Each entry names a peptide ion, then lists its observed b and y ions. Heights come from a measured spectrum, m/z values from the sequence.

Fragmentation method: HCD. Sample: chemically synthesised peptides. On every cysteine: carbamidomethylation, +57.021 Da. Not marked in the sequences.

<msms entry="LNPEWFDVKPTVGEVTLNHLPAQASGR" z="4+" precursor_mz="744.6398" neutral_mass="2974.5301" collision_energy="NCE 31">
<mz>686.3580 228.1343 923.9921 916.8083 799.4421 841.4432 775.4077 988.0396 936.5010 779.4167 343.6826 616.3305 1050.5439 915.4730 632.8415 884.4574 875.4658 682.3757 1037.5739 1095.0873 824.9419 589.3052 468.7541 1168.6215 525.7756 730.3940 1264.6757 175.1190 906.9620 390.2096 1163.6279 659.0288 787.3774 746.8970 692.0516 582.3176 518.2681 319.1725 454.2296 400.2247 726.3724 325.1870 664.3377</mz>
<rel>1.00 0.31 0.28 0.28 0.13 0.10 0.10 0.07 0.07 0.07 0.06 0.06 0.06 0.05 0.05 0.05 0.05 0.04 0.04 0.04 0.04 0.03 0.03 0.03 0.03 0.03 0.03 0.03 0.03 0.03 0.02 0.02 0.02 0.02 0.02 0.02 0.02 0.02 0.02 0.02 0.01 0.01 0.01</rel>
<label>"y7" "b2" "y18++" "y25+++" "y8" "y23+++" "y15++" "y19++" "y9" "y22+++" "y7++" "y18+++" "y10" "b25+++" "y12++" "y24+++" "y17++" "y13++" "y20++" "y21++" "y16++" "y6" "y9++" "y22++" "y10++" "y21+++" "y12" "y1" "b16++" "y4" "y11" "y19+++" "b6" "y14++" "y20+++" "y11++" "y5" "y3" "b4" "y8++" "b19+++" "b3" "b11++"</label>
</msms>

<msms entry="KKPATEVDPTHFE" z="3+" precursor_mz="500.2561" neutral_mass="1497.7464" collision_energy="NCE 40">
<mz>432.1878 630.2882 129.1022 315.6477 655.3774 295.1288 533.2354 257.1972 745.3151 148.0604 526.3348 425.2871 328.1923 844.3835 869.4727 354.2500 263.6710 435.2400 754.4457 373.1612 973.4261 377.7265</mz>
<rel>1.00 0.83 0.60 0.38 0.36 0.32 0.28 0.27 0.23 0.22 0.09 0.08 0.07 0.05 0.04 0.03 0.03 0.02 0.02 0.02 0.02 0.01</rel>
<label>"y3" "y5" "b2++" "y5++" "b6" "y2" "y4" "b2" "y6" "y1" "b5" "b4" "b6++" "y7" "b8" "b3" "b5++" "b8++" "b7" "y6++" "y8" "b7++"</label>
</msms>

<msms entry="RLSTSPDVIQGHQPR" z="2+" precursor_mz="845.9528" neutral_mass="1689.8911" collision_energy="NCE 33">
<mz>757.3839 934.5217 710.3706 272.1717 1146.6014 1534.7972 646.3413 1419.7339 1291.6753 1154.6165 1233.6334 1421.7131 1097.5950 969.5364 594.3107 722.3693 545.3042 856.4523 767.9023 835.4533 175.1190 400.2303 1334.6812 458.2722 758.8970 1049.5487 270.1924</mz>
<rel>1.00 0.95 0.48 0.23 0.22 0.21 0.20 0.17 0.14 0.13 0.13 0.11 0.11 0.10 0.09 0.09 0.08 0.07 0.07 0.07 0.07 0.06 0.06 0.06 0.04 0.04 0.04</rel>
<label>"b7" "y8" "b13++" "y2" "y10" "y14" "b12++" "b13" "b12" "b11" "y11" "y13" "b10" "b9" "y5" "y6" "b5" "b8" "y14++" "y7" "y1" "y3" "y12" "b4" "b14++" "y9" "b2"</label>
</msms>

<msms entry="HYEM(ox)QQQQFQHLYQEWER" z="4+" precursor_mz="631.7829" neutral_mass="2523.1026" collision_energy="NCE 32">
<mz>910.4053 577.2075 353.1367 430.1721 1023.4894 718.3413 619.2834 747.3420 301.1295 782.3706 175.1190 1160.5483 705.2661 490.2408 289.1074 580.7778 846.3999 833.3246 607.2885 417.1660 304.1616 481.1953 751.3175</mz>
<rel>1.00 0.75 0.66 0.59 0.58 0.53 0.50 0.46 0.42 0.40 0.39 0.37 0.36 0.35 0.35 0.32 0.27 0.21 0.21 0.18 0.10 0.08 0.07</rel>
<label>"y6" "b4" "b5++" "b3" "y7" "y10++" "y4" "y5" "b2" "y11++" "y1" "y8" "b5" "y3" "b4++" "y8++" "y12++" "b6" "y13+++" "b6++" "y2" "b7++" "b11++"</label>
</msms>

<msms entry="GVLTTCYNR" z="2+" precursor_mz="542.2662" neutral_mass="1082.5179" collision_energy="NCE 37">
<mz>814.3512 713.3035 927.4353 612.2559 157.0972 452.2252 175.1190 270.1812 289.1619 909.4135 357.1554 371.2289 306.6316 407.6793 464.2213</mz>
<rel>1.00 0.78 0.43 0.42 0.32 0.20 0.17 0.09 0.09 0.08 0.04 0.04 0.03 0.01 0.01</rel>
<label>"y6" "y5" "y7" "y4" "b2" "y3" "y1" "b3" "y2" "b8" "y5++" "b4" "y4++" "y6++" "y7++"</label>
</msms>

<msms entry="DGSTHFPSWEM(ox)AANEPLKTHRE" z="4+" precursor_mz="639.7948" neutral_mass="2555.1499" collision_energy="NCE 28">
<mz>633.3335 706.8512 597.8149 771.3725 829.3475 645.2627 148.0604 1015.4268 562.2964 440.7536 646.2560 542.2681 514.5840 572.7383 880.4999 576.6105 471.5699 508.2170 864.4121 686.9949 1144.4694 498.1943 670.3631 173.0557 637.9721 742.3155 441.2205</mz>
<rel>1.00 0.84 0.50 0.38 0.26 0.25 0.23 0.16 0.15 0.13 0.13 0.11 0.11 0.10 0.10 0.10 0.10 0.09 0.06 0.05 0.05 0.05 0.05 0.04 0.04 0.04 0.03</rel>
<label>"y11++" "y12++" "y10++" "y13++" "b8" "b6" "y1" "b9" "y9++" "y7++" "b11++" "y4" "y13+++" "b10++" "y7" "y14+++" "y12+++" "b9++" "y14++" "y17+++" "b10" "b5" "y5" "b2" "y16+++" "b7" "y3"</label>
</msms>

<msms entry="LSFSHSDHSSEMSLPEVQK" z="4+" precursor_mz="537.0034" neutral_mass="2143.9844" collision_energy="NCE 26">
<mz>600.3351 300.6712 716.7935 607.7573 673.2775 503.2824 374.2398 201.1234 773.3356 800.4512 713.4192 147.1128 357.2133 478.1981 275.1714 774.3417 499.7200 405.5073 543.2360 1214.5072 998.4326 677.9741 911.4006 648.9634 572.2827</mz>
<rel>1.00 0.66 0.53 0.34 0.22 0.07 0.07 0.04 0.04 0.04 0.03 0.03 0.03 0.02 0.02 0.02 0.02 0.01 0.01 0.01 0.01 0.01 0.01 0.01 0.01</rel>
<label>"y5" "y5++" "b13++" "b11++" "b12++" "y4" "y3" "b2" "b14++" "y7" "y6" "y1" "y6++" "b13+++" "y2" "b7" "b9++" "b11+++" "b10++" "b11" "b9" "y18+++" "b8" "y17+++" "b5"</label>
</msms>

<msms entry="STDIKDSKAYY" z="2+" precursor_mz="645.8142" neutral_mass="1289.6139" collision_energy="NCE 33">
<mz>304.1139 874.4305 345.1445 946.4840 182.0812 189.0870 875.4469 746.3356 555.2773 660.3199 473.7456 747.3519 551.7744 494.2609 437.7189 987.5146 417.1980 1102.5415 631.3086 438.2271 602.2982 544.2766 1109.5474</mz>
<rel>1.00 0.58 0.54 0.45 0.38 0.37 0.31 0.28 0.27 0.24 0.20 0.18 0.16 0.15 0.14 0.13 0.13 0.13 0.12 0.12 0.08 0.06 0.04</rel>
<label>"b3" "y7" "y2" "b9" "y1" "b2" "b8" "y6" "b10++" "b6" "b9++" "b7" "y9++" "y8++" "y7++" "y8" "b4" "y9" "y5" "b8++" "y10++" "y4" "b10"</label>
</msms>

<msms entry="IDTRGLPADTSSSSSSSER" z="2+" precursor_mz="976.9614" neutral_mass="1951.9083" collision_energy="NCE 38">
<mz>862.9059 1014.4334 1297.5503 175.1190 939.4894 1467.6558 913.3857 1129.4603 1200.4974 656.3726 486.2671 739.3217 652.2897 543.2885 649.2787 229.1183 330.1660</mz>
<rel>1.00 0.35 0.32 0.20 0.19 0.10 0.07 0.06 0.05 0.04 0.04 0.03 0.03 0.03 0.03 0.03 0.03</rel>
<label>"y17++" "y10" "y13" "y1" "b9" "y15" "y9" "y11" "y12" "b6" "b4" "y7" "y6" "b5" "y13++" "b2" "b3"</label>
</msms>

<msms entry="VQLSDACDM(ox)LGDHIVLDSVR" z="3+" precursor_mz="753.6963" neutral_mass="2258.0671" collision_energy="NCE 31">
<mz>228.1343 361.2194 1016.4774 959.9353 688.3988 589.3304 341.2183 1110.5902 858.9058 476.2463 823.3873 938.5418 175.1190 916.4193 743.3719 801.4828 685.8585 1223.6743 1053.5687 612.3408 555.7988 274.1874 428.2504 469.7745 1370.7097 1485.7366 543.2773 614.3144</mz>
<rel>1.00 0.25 0.24 0.20 0.18 0.14 0.13 0.12 0.12 0.11 0.09 0.09 0.09 0.08 0.06 0.06 0.06 0.04 0.03 0.03 0.03 0.02 0.02 0.02 0.01 0.01 0.01 0.01</rel>
<label>"b2" "y3" "y18++" "y17++" "y6" "y5" "b3" "y10" "y15++" "y4" "y14++" "y8" "y1" "y16++" "y13++" "y7" "y12++" "y11" "y9" "y11++" "y10++" "y2" "b4" "y8++" "y12" "y13" "b5" "b6"</label>
</msms>

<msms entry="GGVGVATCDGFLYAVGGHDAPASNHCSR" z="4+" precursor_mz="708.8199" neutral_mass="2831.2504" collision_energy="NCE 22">
<mz>821.6903 798.0113 764.3287 370.2085 271.1401 683.2892 873.7203 441.2456 849.8737 768.3420 1065.9741 906.4157 1008.4607 854.7131 214.1186 1145.9895 136.0737 928.4054</mz>
<rel>1.00 0.80 0.53 0.41 0.27 0.20 0.19 0.18 0.17 0.14 0.13 0.13 0.12 0.07 0.06 0.06 0.05 0.04</rel>
<label>"y23+++" "y22+++" "y21+++" "b5" "b4" "y13++" "y25+++" "b6" "y16++" "y15++" "y20++" "y17++" "y19++" "y24+++" "b3" "y21++" "imm(Y)" "y8"</label>
</msms>